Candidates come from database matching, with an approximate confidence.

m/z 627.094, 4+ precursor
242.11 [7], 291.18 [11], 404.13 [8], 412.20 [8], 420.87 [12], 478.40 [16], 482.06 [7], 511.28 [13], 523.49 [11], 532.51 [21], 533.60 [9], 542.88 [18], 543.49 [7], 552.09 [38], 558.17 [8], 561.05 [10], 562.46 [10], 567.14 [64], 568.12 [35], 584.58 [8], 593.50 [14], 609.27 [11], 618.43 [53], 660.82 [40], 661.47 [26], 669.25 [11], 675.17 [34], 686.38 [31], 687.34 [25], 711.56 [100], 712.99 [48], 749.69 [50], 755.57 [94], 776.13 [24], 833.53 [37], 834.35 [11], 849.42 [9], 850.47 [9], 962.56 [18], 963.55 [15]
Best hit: LQQLK[TMT6plex]DETGELSSADEK[TMT6plex]R
Certainty: secure, 99%
Chemical formula: C100[13C]8H183N27[15N]2O38
Calculated monoisotopic mass: 2504.3488 Da
Explained intensity: 55%
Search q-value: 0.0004
Source protein: Regulator of nonsense transcripts 1 (UPF1, Q92900)
Position in protein: 588-605
Species: Homo sapiens
Precursor neutral mass: 2504.347 Da
Order taken from the database: L1-Q2, G9-E10, S12-D15, K17-R18
Ion assignments: 242.11 -> b2, 420.87 -> b5²⁺, 478.40 -> b6²⁺, 511.28 -> y7²⁺, 532.51 -> y2, 533.60 -> y2 isotope, 542.88 -> b7²⁺, 593.50 -> b8²⁺, 660.82 -> y10²⁺, 661.47 -> y3, 675.17 -> y14³⁺, 686.38 -> b10²⁺, 711.56 -> y11²⁺, 712.99 -> y15³⁺, 755.57 -> y16³⁺, 776.13 -> y12²⁺, 833.53 -> y13²⁺

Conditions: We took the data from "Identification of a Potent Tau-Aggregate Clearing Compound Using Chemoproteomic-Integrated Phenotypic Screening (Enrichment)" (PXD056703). Source organism: Homo sapiens. Sample details: strain: SH-SY5Y; material: cell lysate; extract: streptavidin enrichment of probe-labelled proteins. The protease used was trypsin. The measurements used Orbitrap Fusion Lumos as the mass spectrometer and CID for fragmentation. The fragment scans are low resolution (about ±0.5 m/z).